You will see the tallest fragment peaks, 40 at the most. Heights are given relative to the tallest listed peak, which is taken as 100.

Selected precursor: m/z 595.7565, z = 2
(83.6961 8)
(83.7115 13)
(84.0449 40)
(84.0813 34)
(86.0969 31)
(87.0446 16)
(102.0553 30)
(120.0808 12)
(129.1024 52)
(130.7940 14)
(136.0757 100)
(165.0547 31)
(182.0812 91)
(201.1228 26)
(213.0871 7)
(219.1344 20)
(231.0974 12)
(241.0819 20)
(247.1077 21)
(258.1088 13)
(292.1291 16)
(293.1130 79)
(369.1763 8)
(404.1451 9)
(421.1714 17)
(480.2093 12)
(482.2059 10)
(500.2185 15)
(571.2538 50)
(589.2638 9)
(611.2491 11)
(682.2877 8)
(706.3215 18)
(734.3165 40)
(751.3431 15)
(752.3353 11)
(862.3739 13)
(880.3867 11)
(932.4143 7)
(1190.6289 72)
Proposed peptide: EEKMAYQEY
Reliability: near certain, 99%
Lower-ranked matches: none found
Calculated monoisotopic mass: 1189.4961 Da
Bond coverage: 5 of 8
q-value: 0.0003
Taxon: Homo sapiens
What each peak is:
- imm(E-H2O), 84.0449
- imm(K-NH3), 84.0813
- a1, 102.0553
- imm(Y), 136.0757
- y1, 182.0812
- a2, 231.0974
- b2-H2O, 241.0819
- internal QE, 258.1088
- internal YQ, 292.1291
- y2-H2O, 293.1130
- b3-H2O, 369.1763
- y3-H2O, 421.1714
- b4-H2O, 500.2185
- b5-H2O, 571.2538
- b5, 589.2638
- b6-H2O, 734.3165
- b6, 752.3353
- b7-H2O, 862.3739
- b7, 880.3867
- y7, 932.4143

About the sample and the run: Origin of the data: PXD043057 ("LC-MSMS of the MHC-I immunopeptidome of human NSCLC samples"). The sample was sourced from Homo sapiens. The sample: material: lung tumor tissue; clinical group: non-small cell lung carcinoma; extract: MHC class I immunoprecipitation (W6/32), eluted peptides. Note that the peptides were measured with no protease digestion. The measurements were made on orbitrap.